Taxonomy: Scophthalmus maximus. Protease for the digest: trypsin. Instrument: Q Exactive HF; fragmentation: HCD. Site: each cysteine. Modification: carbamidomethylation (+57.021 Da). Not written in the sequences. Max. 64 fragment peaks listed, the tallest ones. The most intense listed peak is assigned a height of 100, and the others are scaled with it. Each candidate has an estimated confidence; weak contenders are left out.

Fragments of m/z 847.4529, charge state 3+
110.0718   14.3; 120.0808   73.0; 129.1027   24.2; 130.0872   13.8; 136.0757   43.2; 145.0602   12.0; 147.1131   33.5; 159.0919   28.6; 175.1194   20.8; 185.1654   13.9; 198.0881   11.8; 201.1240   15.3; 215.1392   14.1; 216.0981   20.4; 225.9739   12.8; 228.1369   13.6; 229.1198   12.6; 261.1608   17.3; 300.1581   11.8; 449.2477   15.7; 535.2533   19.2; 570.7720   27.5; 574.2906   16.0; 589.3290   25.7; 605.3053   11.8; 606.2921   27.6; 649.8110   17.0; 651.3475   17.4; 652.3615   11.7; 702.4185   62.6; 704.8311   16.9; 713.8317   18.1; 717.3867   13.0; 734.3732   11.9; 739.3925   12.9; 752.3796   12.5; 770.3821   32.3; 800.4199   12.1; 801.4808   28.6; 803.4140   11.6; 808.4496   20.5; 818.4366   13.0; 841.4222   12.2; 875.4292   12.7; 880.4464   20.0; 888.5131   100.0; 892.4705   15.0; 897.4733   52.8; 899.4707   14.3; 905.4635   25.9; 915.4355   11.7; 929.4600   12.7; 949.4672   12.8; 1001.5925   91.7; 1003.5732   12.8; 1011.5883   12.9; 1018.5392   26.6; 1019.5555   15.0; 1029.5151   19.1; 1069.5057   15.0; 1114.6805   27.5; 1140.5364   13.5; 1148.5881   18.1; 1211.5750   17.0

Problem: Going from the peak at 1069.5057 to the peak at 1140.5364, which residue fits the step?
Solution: A gap of 71.0307 fits alanine (A), residue mass 71.0371.

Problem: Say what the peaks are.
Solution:
  175.1194 y1
  589.3290 y5
  702.4185 y6
  801.4808 y7
  888.5131 y8
  1001.5925 y9
  1114.6805 y10
  651.3475 b6
  1069.5057 b10
  535.2533 b10++
  1140.5364 b11
  570.7720 b11++
  1211.5750 b12
  606.2921 b12++
  649.8110 b13++
  713.8317 b14++
  770.3821 b15++
  704.8311 b14-H2O++
  198.0881 int. SQ-H2O
  201.1240 int. LS
  215.1392 int. LT
  216.0981 int. SQ
  110.0718 immonium H

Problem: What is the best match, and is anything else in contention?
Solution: ALTLHDPSSM(ox)AASQLLSVLETLAR
Certainty: probable

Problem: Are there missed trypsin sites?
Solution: No missed cleavages.

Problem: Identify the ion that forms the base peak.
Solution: Peak at m/z 888.5131, assigned y8: the last 8 residues (SVLETLAR), charge 1+.